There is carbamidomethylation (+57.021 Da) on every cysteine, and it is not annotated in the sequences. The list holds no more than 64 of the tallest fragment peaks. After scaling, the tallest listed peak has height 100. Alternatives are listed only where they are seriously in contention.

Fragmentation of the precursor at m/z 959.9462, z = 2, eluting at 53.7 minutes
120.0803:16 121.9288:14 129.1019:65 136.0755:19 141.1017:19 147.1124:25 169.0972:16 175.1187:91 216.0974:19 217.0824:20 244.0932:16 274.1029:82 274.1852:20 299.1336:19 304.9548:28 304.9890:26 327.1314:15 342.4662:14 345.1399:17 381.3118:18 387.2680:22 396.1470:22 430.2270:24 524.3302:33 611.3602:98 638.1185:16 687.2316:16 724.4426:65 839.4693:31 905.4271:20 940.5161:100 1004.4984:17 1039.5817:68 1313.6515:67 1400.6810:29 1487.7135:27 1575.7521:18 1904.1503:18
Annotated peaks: 175.1187 (y1), 216.0974 (internal GAS), 217.0824 (b2), 244.0932 (internal DGA), 274.1029 (b3), 274.1852 (y2), 327.1314 (b4-H2O), 345.1399 (b4), 387.2680 (y3), 524.3302 (y4), 611.3602 (y5), 724.4426 (y6), 839.4693 (y7), 940.5161 (y8), 1039.5817 (y9), 1313.6515 (y11), 1400.6810 (y12), 1487.7135 (y13)
Putative peptide: TDGASSSNCVTDISHLVR 0.99
Mods: only the fixed ones; Chemical formula: C76H127N25O31S; Theoretical neutral mass: 1917.8851 Da; Intensity explained: 66%; Precursor neutral mass: 1917.878 Da; Order not shown by the fragments: T1-D2, N8-C9

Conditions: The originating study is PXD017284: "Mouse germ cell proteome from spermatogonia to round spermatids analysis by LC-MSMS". Material from Mus musculus was analysed. Experimental condition: material: male germ cells; fraction: fraction 2. Enzyme: trypsin. Mass spectrometer Q Exactive HF, fragmentation HCD.